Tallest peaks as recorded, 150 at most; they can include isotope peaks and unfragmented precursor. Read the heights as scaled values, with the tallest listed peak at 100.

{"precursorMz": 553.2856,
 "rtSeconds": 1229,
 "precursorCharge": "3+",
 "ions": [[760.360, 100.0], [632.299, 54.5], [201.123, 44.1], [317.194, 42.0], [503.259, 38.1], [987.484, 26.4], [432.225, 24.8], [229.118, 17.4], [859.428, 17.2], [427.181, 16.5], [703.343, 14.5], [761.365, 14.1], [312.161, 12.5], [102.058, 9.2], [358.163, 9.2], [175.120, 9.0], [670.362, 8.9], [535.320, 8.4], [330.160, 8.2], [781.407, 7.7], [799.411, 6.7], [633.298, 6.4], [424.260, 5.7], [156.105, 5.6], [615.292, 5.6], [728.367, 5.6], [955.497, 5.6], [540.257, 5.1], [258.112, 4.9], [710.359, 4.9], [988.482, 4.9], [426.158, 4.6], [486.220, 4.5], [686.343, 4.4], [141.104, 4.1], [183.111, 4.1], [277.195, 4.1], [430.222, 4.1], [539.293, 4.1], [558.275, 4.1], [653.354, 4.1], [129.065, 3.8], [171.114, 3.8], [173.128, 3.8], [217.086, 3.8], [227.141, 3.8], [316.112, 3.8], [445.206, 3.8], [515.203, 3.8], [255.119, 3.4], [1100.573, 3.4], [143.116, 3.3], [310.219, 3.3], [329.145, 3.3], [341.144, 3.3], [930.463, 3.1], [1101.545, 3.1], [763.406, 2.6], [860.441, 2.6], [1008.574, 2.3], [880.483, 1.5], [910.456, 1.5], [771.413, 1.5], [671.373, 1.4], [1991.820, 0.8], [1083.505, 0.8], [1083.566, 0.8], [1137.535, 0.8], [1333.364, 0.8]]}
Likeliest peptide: DIESILGAVGAEADAAR
Match confidence: secure
Formula: C69H116N20O27
Mass error: +1.9 ppm
Explained intensity: 78%
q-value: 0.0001
Precursor neutral mass: 1656.835 Da
Order not shown by the fragments: D1-I2, S4-I5
Assigned peaks: y1 at 175.120, y3 at 317.194, y4 at 432.225, y5 at 503.259, y6 at 632.299, y7 at 703.343, y8 at 760.360, y9 at 859.428, y9(2+) at 430.222, y10 at 930.463, y11 at 987.484, y12 at 1100.573, b2 at 229.118, b3 at 358.163, b5 at 558.275, b8 at 799.411, b10 at 955.497, y12-NH3 at 1083.566, y16-NH3(2+) at 763.406, b4-H2O at 427.181, b5-H2O at 540.257, b6-H2O at 653.354, b7-H2O at 710.359, b8-H2O at 781.407, b9-H2O at 880.483, a2 at 201.123, a3 at 330.160, internal GA at 129.065, internal LG at 171.114, internal EAD at 316.112, internal GAEA at 329.145, y6 M+1 at 633.298, y8 M+1 at 761.365, y11 M+1 at 988.482

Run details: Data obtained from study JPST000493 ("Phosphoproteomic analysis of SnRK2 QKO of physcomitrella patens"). The study looks for phosphoproteins that act downstream of SnRK2 protein kinases in abscisic acid (ABA) signalling in the moss Physcomitrella patens. Phosphoproteomes of a SnRK2 quadruple knockout mutant were measured by label-free LC-MS/MS, presumably alongside wild type. The proteins were cleaved with trypsin. Instrument used: TripleTOF 5600.